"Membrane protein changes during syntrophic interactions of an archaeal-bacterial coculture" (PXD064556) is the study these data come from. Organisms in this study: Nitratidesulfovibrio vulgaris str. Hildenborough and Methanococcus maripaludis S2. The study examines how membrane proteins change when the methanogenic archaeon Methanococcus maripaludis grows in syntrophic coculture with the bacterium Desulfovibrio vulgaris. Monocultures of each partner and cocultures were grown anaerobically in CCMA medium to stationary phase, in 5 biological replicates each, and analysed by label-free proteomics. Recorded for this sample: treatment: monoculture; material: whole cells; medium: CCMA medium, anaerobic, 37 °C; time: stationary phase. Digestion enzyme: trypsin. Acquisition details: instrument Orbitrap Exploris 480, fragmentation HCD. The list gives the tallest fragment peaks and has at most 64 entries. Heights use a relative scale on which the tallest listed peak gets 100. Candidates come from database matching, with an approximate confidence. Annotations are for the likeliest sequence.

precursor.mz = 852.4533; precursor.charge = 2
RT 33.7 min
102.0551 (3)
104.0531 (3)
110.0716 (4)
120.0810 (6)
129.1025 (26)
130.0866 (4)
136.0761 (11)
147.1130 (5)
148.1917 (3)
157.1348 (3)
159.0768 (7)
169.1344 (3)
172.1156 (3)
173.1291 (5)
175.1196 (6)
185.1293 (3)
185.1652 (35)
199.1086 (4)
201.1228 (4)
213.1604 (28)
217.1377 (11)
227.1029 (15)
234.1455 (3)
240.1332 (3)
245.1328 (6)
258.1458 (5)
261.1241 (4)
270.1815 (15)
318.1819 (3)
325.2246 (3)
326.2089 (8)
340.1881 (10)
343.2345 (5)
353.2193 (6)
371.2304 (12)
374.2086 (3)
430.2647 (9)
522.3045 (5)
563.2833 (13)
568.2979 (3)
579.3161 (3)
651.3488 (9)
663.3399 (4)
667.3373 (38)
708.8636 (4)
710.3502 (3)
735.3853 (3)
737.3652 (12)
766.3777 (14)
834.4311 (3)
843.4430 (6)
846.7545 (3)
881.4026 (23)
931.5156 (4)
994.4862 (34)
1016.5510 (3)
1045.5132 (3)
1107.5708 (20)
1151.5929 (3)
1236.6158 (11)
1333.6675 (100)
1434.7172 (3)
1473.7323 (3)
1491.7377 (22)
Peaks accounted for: 175.12 (y1 +R), 522.30 (y4 +AYI), 651.35 (y5 +E), 766.38 (y6 +D), 881.40 (y7 +D), 994.49 (y8 +L), 1107.57 (y9 +I), 1236.62 (y10 +E), 1333.67 (y11 +P), 667.34 (y11++), 1434.72 (y12 +T), 1491.74 (y13 +G), 213.16 (b2 +IV), 270.18 (b3 +G), 371.23 (b4 +T), 1473.73 (y13-H2O), 737.37 (y13-H2O++), 353.22 (b4-H2O), 579.32 (b6-H2O), 185.17 (a2), 343.23 (a4), 843.44 (parent-H2O++), 159.08 (internal GT), 199.11 (internal TP), 227.10 (internal PE), 240.13 (internal VGT-H2O), 258.15 (internal VGT), 340.19 (internal PEI), 568.30 (internal PEILD), 102.06 (imm. E), 136.08 (imm. Y)
Candidates, best first:
#1 IVGTPEILDDEAYIR	very strong, 99%
Elemental formula: C76H122N18O26; Theoretical neutral mass: 1702.8778 Da; Backbone bonds with an ion: 11 of 14; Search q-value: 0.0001; Protein match: rRNA methyltransferase related protein (MMP0334, Q6M0D7); Location: 33-47; Taxon: Methanococcus maripaludis; Residues whose order the peaks leave open: I1-V2, A12-I14